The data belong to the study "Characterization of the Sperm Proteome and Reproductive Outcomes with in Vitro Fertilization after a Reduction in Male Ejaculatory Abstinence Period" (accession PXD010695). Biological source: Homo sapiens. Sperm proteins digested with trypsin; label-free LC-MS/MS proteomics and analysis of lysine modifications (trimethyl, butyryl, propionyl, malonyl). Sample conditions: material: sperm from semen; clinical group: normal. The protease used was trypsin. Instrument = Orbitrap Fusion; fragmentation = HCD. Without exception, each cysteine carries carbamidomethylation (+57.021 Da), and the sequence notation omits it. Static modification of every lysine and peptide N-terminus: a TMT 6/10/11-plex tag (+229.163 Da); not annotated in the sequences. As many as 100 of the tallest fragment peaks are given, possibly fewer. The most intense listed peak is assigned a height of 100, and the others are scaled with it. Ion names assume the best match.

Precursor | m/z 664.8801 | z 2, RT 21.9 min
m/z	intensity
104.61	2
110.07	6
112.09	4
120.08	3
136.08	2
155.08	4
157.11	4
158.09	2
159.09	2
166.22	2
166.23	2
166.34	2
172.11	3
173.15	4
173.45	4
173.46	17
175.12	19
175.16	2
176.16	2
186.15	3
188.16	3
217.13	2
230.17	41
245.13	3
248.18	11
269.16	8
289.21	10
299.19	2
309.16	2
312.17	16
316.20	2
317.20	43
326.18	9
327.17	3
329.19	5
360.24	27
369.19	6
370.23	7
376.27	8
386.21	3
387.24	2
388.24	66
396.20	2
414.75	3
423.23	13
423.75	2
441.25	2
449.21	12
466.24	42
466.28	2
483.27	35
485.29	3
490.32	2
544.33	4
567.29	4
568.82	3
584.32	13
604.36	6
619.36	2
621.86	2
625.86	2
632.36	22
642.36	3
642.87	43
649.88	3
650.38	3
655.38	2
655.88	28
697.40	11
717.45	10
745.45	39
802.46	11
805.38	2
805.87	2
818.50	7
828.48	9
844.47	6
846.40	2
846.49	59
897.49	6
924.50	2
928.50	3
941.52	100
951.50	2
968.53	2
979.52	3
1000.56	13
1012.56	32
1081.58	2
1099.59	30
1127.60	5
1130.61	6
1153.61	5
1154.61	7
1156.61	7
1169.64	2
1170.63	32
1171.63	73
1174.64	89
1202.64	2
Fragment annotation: 175.12 (y1), 329.19 (y3), 386.21 (y4), 483.27 (y5), 584.32 (y6), 697.40 (y7), 844.47 (y8), 941.52 (y9), 1012.56 (y10), 317.20 (b1), 388.24 (b2), 485.29 (b3), 632.36 (b4), 745.45 (b5), 846.49 (b6), 1000.56 (b8), 157.11 (y1-H2O), 158.09 (y1-NH3), 312.17 (y3-NH3), 369.19 (y4-NH3), 466.24 (y5-NH3), 567.29 (y6-NH3), 924.50 (y9-NH3), 370.23 (b2-H2O), 828.48 (b6-H2O), 289.21 (a1), 360.24 (a2), 604.36 (a4), 717.45 (a5), 818.50 (a6), 655.88 (parent-H2O^2), 155.08 (internal PG), 217.13 (internal PF-CO), 245.13 (internal PF), 309.16 (internal PGPG), 112.09 (immonium R-NH3), 120.08 (immonium F), 230.17 (tag ion)
Proposed peptide: SAPFLTPGPGR
Chance of being right: 99%
Also possible: none
Molecular formula: C58[13C]4H98N15[15N]O16
Calculated mass: 1327.7451 Da
Backbone bonds with an ion: 9 of 10
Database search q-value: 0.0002
Protein: Ciliary microtubule associated protein 1B (CIMAP1B, A8MYP8)
Location: 96-106
Organism: Homo sapiens
Measured neutral mass: 1327.746 Da
Stretches of unproven order: P9-G10